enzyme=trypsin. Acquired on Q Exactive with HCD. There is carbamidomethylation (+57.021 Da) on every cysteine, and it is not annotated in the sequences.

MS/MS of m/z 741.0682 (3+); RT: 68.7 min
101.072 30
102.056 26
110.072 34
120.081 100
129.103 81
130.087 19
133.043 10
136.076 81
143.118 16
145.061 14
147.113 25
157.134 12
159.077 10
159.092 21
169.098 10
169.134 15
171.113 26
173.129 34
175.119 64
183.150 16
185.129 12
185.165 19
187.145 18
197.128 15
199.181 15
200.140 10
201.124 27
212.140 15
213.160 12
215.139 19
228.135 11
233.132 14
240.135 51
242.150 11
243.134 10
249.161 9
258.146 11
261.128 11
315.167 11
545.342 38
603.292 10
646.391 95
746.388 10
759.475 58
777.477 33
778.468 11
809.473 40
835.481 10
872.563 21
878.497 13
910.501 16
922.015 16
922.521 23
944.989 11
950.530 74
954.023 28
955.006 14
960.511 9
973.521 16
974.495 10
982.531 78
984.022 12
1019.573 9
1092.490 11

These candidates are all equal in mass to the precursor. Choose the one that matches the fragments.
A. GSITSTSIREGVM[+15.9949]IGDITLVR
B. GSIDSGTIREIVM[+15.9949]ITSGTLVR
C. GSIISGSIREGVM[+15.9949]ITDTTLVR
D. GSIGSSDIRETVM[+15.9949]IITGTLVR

D: GSIGSSDIRETVM[+15.9949]IITGTLVR. Counting the matched b and y ions gives 5 for A, 6 for B, 5 for C and 12 for D.

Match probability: 0.99
Labelled peaks:
175.119 → y1
545.342 → y5
646.391 → y6
759.475 → y7
872.563 → y8
809.473 → y14^2
910.501 → y16^2
954.023 → y17^2
982.531 → y18^2
145.061 → b2
258.146 → b3
315.167 → b4
777.477 → y14-CH4SO^2
922.015 → y17-CH4SO^2
950.530 → y18-CH4SO^2
973.521 → y18-H2O^2
240.135 → b3-H2O
102.056 → Imm-E
922.521 → y17-CH4SO^2 13C